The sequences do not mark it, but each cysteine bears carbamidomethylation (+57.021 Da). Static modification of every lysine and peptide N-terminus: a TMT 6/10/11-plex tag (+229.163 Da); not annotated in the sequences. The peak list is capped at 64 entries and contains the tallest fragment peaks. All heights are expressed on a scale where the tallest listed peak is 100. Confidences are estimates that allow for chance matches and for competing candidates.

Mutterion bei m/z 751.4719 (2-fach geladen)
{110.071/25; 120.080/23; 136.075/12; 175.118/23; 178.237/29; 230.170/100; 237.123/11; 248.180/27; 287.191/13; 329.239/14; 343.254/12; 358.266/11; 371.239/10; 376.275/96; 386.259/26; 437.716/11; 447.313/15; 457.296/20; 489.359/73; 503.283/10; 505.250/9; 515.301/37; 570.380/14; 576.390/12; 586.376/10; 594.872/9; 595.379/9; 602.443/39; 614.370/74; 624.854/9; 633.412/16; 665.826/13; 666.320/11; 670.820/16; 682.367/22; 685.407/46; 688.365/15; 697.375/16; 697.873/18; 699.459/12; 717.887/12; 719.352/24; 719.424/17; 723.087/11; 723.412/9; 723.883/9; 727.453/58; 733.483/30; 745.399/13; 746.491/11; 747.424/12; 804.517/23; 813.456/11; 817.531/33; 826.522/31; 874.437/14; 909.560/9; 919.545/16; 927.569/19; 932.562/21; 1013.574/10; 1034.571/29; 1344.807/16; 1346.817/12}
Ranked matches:
#1 GVALN[Deamidated]QLSLK - 0.99
Modifications: deamidation on N5; Intensity explained: 34%; Bonds covered: 8 of 9; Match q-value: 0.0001; From protein: Argininosuccinate lyase (ASL, A0ABI7XXS6); Taxon: Felis catus; Measured neutral mass: 1500.929 Da; Stretches of unproven order: Q6-L7
Fragment matches: 376.275 y1, 489.359 y2, 576.390 y3, 817.531 y5, 932.562 y6, 287.191 b1, 386.259 b2, 457.296 b3, 570.380 b4, 685.407 b5, 1013.574 b8, 358.266 a2, 230.170 cleaved tag

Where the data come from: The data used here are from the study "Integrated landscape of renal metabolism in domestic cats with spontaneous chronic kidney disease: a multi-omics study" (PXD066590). Sample origin: Felis catus. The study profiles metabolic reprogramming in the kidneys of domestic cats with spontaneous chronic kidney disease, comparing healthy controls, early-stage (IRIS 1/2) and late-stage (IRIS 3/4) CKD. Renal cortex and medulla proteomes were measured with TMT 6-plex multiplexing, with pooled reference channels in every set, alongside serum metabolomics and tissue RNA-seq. The protease used was trypsin. Instrument for these spectra: Orbitrap Fusion Lumos.